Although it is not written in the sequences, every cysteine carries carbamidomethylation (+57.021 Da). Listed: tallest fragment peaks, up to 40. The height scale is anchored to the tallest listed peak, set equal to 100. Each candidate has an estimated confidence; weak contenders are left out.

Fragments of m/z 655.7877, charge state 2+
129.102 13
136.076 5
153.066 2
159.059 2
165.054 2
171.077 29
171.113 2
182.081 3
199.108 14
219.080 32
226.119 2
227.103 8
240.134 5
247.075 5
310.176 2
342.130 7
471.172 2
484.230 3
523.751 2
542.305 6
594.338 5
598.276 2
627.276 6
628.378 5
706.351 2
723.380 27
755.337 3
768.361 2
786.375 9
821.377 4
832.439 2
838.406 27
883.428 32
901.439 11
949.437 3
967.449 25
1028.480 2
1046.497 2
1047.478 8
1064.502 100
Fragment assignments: 182.081 y(1) +Y, 310.176 y(2) +K, 594.338 y(4) +RQ, 723.380 y(5) +E, 838.406 y(6) +D, 967.449 y(7) +E, 484.230 y(7)^2, 1064.502 y(8) +P, 598.276 y(9)^2 +M, 247.075 b(2) +DM, 706.351 y(5)-NH3, 821.377 y(6)-NH3, 949.437 y(7)-H2O, 1046.497 y(8)-H2O, 1047.478 y(8)-NH3, 523.751 y(8)-H2O^2, 219.080 a(2), 199.108 internal-PE-CO, 227.103 internal-PE, 342.130 internal-PED, 471.172 internal-PEDE, 542.305 internal-ERQK, 627.276 internal-PEDER, 755.337 internal-PEDERQ, 136.076 imm. Y
Putative peptide: DMPEDERQKY [very strong]
Modified residues: none
Calculated mass: 1309.5609 Da
Precursor error: -0.0 ppm
Matched intensity: 71%
Cleavages seen: 8 of 9
Protein match: Obg-like ATPase 1 (ola-1, P91917)
Taxon: Caenorhabditis elegans

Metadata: The sample was prepared from Caenorhabditis elegans. Digest: chymotrypsin.